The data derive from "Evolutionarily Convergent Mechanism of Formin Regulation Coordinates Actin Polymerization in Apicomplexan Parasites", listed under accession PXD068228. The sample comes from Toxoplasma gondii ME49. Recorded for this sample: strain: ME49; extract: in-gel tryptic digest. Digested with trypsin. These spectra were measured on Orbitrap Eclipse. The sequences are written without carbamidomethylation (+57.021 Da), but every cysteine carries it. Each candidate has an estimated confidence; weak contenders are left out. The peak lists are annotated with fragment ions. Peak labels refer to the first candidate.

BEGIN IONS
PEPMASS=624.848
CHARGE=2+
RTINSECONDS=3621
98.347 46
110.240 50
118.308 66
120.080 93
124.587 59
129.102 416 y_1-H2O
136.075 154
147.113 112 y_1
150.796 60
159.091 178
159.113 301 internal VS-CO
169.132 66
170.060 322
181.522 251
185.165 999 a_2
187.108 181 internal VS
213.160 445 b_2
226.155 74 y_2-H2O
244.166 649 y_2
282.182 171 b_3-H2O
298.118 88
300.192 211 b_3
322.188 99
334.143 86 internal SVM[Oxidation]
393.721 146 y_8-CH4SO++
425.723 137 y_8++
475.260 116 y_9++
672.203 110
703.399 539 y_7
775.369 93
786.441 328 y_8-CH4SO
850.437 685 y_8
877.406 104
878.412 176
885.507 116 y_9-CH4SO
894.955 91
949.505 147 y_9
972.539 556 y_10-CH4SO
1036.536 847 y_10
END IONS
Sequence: LVSVM[Oxidation]GSTTLPK
Posterior probability: 99%
Elemental formula: C54H97N13O18S
Theoretical neutral mass: 1247.6795 Da
Cleavages seen: 6 of 11
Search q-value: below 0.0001
Protein match: Rhoptry neck protein RON3 (RON3, S8EX30)
Position in protein: 1202-1213